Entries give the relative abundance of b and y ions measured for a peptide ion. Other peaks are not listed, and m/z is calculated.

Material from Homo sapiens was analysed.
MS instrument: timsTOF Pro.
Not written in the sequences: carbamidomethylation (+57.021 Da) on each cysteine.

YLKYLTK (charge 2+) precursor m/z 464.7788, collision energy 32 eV
* 248.160 -> 42 y2
* 277.155 -> 65 b2
* 361.245 -> 51 y3
* 405.250 -> 88 b3
* 524.308 -> 99 y4
* 568.313 -> 100 b4
* 652.403 -> 63 y5
* 765.487 -> 27 y6
* 782.445 -> 40 b6

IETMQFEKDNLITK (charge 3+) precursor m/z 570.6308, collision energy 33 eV
* 243.134 -> 61 b2
* 248.160 -> 37 y2
* 683.855 -> 50 y11++
* 703.398 -> 34 y6
* 734.379 -> 14 y12++
* 798.901 -> 100 y13++
* 831.493 -> 14 y7
* 1107.604 -> 40 y9

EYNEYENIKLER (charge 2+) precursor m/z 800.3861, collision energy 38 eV
* 293.113 -> 67 b2
* 407.156 -> 45 b3
* 536.199 -> 57 b4
* 545.341 -> 100 y4
* 772.468 -> 67 y6
* 901.510 -> 36 y7
* 1064.573 -> 30 y8
* 1307.659 -> 50 y10

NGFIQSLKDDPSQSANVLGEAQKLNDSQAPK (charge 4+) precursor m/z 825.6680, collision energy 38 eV
* 244.166 -> 33 y2
* 315.203 -> 34 y3
* 319.140 -> 100 b3
* 432.224 -> 40 b4
* 443.261 -> 18 y4
* 444.751 -> 16 b8++
* 530.293 -> 52 y5
* 559.777 -> 17 b10++
* 560.283 -> 35 b5
* 564.804 -> 16 y10++
* 600.323 -> 31 y11++
* 608.304 -> 15 b11++
* 645.320 -> 13 y6
* 647.315 -> 13 b6
* 651.820 -> 11 b12++
* 664.844 -> 28 y12++
* 693.355 -> 49 y13++
* 715.849 -> 30 b13++
* 749.897 -> 91 y14++
* 759.363 -> 23 y7
* 759.365 -> 33 b14++
* 760.399 -> 29 b7
* 794.884 -> 14 b15++
* 799.431 -> 30 y15++
* 851.905 -> 10 b16++
* 856.452 -> 39 y16++
* 872.447 -> 9 y8
* 888.494 -> 9 b8
* 891.971 -> 70 y17++
* 901.439 -> 43 b17++
* 935.487 -> 65 y18++
* 957.981 -> 5 b18++
* 986.492 -> 22 b19++
* 999.516 -> 51 y19++
* 1000.542 -> 10 y9
* 1003.521 -> 12 b9
* 1043.032 -> 30 y20++
* 1086.532 -> 11 b21++
* 1091.559 -> 23 y21++
* 1118.548 -> 22 b10
* 1128.601 -> 12 y10
* 1149.072 -> 11 y22++
* 1150.561 -> 23 b22++
* 1199.638 -> 5 y11
* 1206.585 -> 31 y23++
* 1214.609 -> 13 b23++
* 1270.633 -> 2 y24++
* 1271.151 -> 14 b24++
* 1302.632 -> 12 b12
* 1328.172 -> 15 b25++
* 1328.680 -> 3 y12
* 1370.691 -> 13 y26++
* 1385.686 -> 6 b26++
* 1385.702 -> 9 y13
* 1430.691 -> 13 b13
* 1498.786 -> 13 y14
* 1517.723 -> 10 b14
* 1588.760 -> 13 b15
* 1597.854 -> 8 y15

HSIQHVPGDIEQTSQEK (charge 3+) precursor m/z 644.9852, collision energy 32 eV
* 302.154 -> 54 b5++
* 338.182 -> 46 b3
* 351.688 -> 95 b6++
* 466.241 -> 46 b4
* 486.238 -> 47 b9++
* 491.246 -> 84 y4
* 592.294 -> 67 y5
* 603.300 -> 59 b5
* 616.294 -> 59 y11++
* 702.368 -> 67 b6
* 720.352 -> 59 y6
* 849.395 -> 39 y7
* 856.442 -> 100 b8
* 971.469 -> 33 b9
* 1134.527 -> 40 y10
* 1231.580 -> 31 y11
* 1330.649 -> 33 y12

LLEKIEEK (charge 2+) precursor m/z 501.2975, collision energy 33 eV
* 276.155 -> 100 y2
* 484.313 -> 14 b4
* 518.282 -> 51 y4
* 646.377 -> 53 y5
* 775.420 -> 36 y6
* 888.504 -> 49 y7

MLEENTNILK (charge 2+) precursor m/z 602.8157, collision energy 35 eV
* 487.324 -> 43 y4
* 588.372 -> 49 y5
* 702.414 -> 32 y6
* 831.457 -> 49 y7
* 960.500 -> 100 y8
* 1073.584 -> 40 y9

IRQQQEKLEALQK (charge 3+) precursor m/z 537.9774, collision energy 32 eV
* 459.293 -> 54 y4
* 526.310 -> 54 b4
* 577.320 -> 82 b9++
* 588.335 -> 59 y5
* 612.838 -> 100 b10++
* 654.368 -> 54 b5
* 701.419 -> 35 y6
* 783.411 -> 49 b6
* 911.506 -> 48 b7

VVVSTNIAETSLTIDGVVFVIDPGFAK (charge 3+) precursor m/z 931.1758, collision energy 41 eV
* 298.213 -> 100 b3
* 365.218 -> 13 y3
* 497.274 -> 47 y9++
* 519.293 -> 73 y5
* 634.320 -> 56 y6
* 713.419 -> 41 b7
* 747.404 -> 41 y7
* 784.456 -> 30 b8
* 789.432 -> 38 y15++
* 846.472 -> 24 y8
* 993.540 -> 38 y9
* 1014.547 -> 47 b10
* 1092.609 -> 28 y10
* 1248.699 -> 31 y12
* 1346.726 -> 6 y26++
* 1363.726 -> 13 y13

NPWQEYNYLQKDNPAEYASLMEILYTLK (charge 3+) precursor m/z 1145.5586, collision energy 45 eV
* 260.197 -> 98 y2
* 361.245 -> 44 y3
* 524.308 -> 65 y4
* 526.241 -> 53 b4
* 637.392 -> 53 y5
* 790.362 -> 100 b12++
* 818.347 -> 37 b6
* 879.519 -> 57 y7
* 895.910 -> 59 b14++
* 931.429 -> 60 b15++
* 995.950 -> 40 b16++
* 1010.559 -> 62 y8
* 1050.040 -> 83 y18++
* 1077.482 -> 9 b17++
* 1095.453 -> 20 b8
* 1114.069 -> 56 y19++
* 1123.643 -> 40 y9
* 1208.537 -> 50 b9
* 1210.675 -> 31 y10
* 1278.579 -> 78 b21++

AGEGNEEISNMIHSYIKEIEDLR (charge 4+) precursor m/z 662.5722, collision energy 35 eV
* 288.203 -> 50 y2
* 403.230 -> 83 y3
* 451.751 -> 62 y7++
* 532.273 -> 40 y4
* 558.215 -> 64 b6
* 589.824 -> 61 y9++
* 633.340 -> 7 y10++
* 645.357 -> 44 y5
* 701.870 -> 61 y11++
* 758.412 -> 32 y12++
* 774.399 -> 8 y6
* 880.954 -> 39 y14++
* 902.494 -> 56 y7
* 924.470 -> 100 y15++
* 981.012 -> 50 y16++
* 1015.578 -> 42 y8
* 1045.533 -> 58 y17++
* 1110.054 -> 37 y18++
* 1265.674 -> 30 y10